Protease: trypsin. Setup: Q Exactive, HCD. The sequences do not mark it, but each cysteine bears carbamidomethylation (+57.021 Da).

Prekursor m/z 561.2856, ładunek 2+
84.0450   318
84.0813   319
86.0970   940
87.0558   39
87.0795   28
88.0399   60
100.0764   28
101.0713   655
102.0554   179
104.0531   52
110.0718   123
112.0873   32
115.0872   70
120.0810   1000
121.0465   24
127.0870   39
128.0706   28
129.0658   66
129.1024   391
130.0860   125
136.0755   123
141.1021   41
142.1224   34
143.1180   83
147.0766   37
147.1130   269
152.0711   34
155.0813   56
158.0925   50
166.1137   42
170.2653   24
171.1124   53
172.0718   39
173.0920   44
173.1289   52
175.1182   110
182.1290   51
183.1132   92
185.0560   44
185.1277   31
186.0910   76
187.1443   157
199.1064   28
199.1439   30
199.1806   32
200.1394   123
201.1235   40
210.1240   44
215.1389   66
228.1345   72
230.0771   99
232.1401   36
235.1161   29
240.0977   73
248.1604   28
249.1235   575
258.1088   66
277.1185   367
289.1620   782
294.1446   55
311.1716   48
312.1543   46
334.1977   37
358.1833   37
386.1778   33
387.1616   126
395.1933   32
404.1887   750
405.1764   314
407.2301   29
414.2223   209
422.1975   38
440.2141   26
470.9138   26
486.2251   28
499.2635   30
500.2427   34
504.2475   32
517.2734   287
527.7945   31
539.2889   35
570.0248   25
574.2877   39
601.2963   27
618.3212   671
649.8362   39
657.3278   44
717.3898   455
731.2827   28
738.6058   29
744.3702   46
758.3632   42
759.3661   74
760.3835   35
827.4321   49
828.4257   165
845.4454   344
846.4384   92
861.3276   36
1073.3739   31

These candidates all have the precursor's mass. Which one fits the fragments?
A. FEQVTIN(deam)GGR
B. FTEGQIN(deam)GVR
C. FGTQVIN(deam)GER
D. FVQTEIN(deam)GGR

(A)
Matched b and y fragment ions: 11 for A, 2 for B, 1 for C and 5 for D.

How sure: firm
Fragment matches:
imm F 120.08
imm L/I 86.10
y3 289.16
y4 404.19
y6 618.32
imm Q 101.07
a2 249.12
y7 717.39
b2 277.12
y8 845.45
imm E-H2O 84.05
b3 405.18
y5 517.27
y8-H2O++ 414.22
imm E 102.06
y8-NH3 828.43
internal TI-CO 187.14
internal QV-CO 200.14
y1 175.12
internal N(deam)GG 230.08
internal VT-H2O 183.11
internal EQ-H2O 240.10
internal QV 228.13
internal TI 215.14
internal EQ 258.11
internal VT-CO 173.13
y1-NH3 158.09
y8-H2O 827.43
internal VT 201.12
y2 232.14
y5-NH3 500.24
y4-H2O 386.18
imm R-NH3 112.09
b4 504.25
y6-NH3 601.30